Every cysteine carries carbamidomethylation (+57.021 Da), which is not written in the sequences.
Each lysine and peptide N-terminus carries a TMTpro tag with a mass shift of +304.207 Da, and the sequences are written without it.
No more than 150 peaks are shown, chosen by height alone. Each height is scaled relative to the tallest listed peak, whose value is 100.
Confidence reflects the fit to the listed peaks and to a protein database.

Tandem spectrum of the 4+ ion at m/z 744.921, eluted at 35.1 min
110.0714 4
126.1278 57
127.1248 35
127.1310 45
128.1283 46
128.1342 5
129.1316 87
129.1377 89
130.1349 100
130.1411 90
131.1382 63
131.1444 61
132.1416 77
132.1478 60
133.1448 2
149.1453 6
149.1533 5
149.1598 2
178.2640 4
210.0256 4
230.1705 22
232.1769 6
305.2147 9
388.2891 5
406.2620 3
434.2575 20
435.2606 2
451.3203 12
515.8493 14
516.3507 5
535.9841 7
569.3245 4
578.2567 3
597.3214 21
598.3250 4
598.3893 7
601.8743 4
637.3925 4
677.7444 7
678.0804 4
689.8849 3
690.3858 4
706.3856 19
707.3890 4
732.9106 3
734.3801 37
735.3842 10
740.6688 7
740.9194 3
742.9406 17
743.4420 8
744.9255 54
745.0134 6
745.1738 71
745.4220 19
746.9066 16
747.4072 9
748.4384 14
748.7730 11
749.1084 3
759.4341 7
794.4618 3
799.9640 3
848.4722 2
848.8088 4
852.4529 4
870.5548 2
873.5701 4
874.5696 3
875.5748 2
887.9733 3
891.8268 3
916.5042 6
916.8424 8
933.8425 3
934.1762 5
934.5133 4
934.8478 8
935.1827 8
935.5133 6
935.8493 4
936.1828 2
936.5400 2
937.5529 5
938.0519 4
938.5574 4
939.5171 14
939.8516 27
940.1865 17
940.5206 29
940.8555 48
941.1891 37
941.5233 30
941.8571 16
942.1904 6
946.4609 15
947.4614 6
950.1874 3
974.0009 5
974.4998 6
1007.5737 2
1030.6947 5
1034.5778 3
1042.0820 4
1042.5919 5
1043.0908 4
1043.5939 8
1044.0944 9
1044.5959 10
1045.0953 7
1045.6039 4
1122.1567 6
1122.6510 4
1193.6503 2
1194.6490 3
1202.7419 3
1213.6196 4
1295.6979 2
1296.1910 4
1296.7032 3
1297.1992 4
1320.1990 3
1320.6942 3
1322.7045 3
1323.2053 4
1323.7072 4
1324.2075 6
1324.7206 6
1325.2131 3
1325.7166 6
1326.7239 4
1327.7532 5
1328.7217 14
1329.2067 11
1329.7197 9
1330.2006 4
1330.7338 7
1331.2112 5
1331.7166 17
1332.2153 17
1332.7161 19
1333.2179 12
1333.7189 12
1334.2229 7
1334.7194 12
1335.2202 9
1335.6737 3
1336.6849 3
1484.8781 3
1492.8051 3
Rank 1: EYHPDKNPNAGDKFK
Assignment confidence: high
Mods: only the fixed ones; From protein: DnaJ homolog subfamily A member 2 (Dnaja2, Q9QYJ0); Protein positions: 34-48; Protein's organism: Mus musculus
Peak annotations:
  110.0714 imm H
  126.1278 reporter ion
  127.1248 reporter ion
  127.1310 reporter ion
  128.1283 reporter ion
  128.1342 reporter ion
  129.1316 reporter ion
  129.1377 reporter ion
  130.1349 reporter ion
  130.1411 reporter ion
  131.1382 reporter ion
  131.1444 reporter ion
  132.1416 reporter ion
  132.1478 reporter ion
  133.1448 reporter ion
  305.2147 tag ion
  406.2620 a1
  434.2575 b1
  435.2606 b1 M+1
  451.3203 y1
  515.8493 y3²⁺
  516.3507 y3²⁺ M+1
  569.3245 a2
  597.3214 b2
  598.3250 b2 M+1
  598.3893 y2
  601.8743 y5²⁺
  637.3925 y6²⁺
  677.7444 y10³⁺
  678.0804 y10³⁺ M+1
  689.8849 b6²⁺
  690.3858 b6²⁺ M+1
  706.3856 a3
  707.3890 a3 M+1
  734.3801 b3
  735.3842 b3 M+1
  740.6688 prec-NH3⁴⁺
  740.9194 prec-NH3⁴⁺ M+1
  742.9406 y8²⁺
  743.4420 y8²⁺ M+1
  744.9255 prec⁴⁺
  745.1738 prec⁴⁺ M+1
  745.4220 prec⁴⁺ M+2
  746.9066 b7²⁺
  747.4072 b7²⁺ M+1
  748.4384 y12³⁺
  748.7730 y12³⁺ M+1
  749.1084 y12³⁺ M+2
  759.4341 PDKN internal
  799.9640 y9²⁺
  848.4722 y14³⁺
  848.8088 y14³⁺ M+1
  852.4529 b9²⁺
  887.9733 b10²⁺
  946.4609 b5
  947.4614 b5 M+1
  974.0009 b12²⁺
  974.4998 b12²⁺ M+1
  1030.6947 y3
  1122.1567 y12²⁺
  1122.6510 y12²⁺ M+1
  1202.7419 y5
  1484.8781 y8
  1492.8051 b7

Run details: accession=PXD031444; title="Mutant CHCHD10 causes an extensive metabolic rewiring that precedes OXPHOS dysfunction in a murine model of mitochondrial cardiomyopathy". The sample was sourced from Mus musculus. Experimental condition: material: heart. Protease for the digest: trypsin. MS2 spectra: HCD, acquired on Orbitrap Fusion Lumos.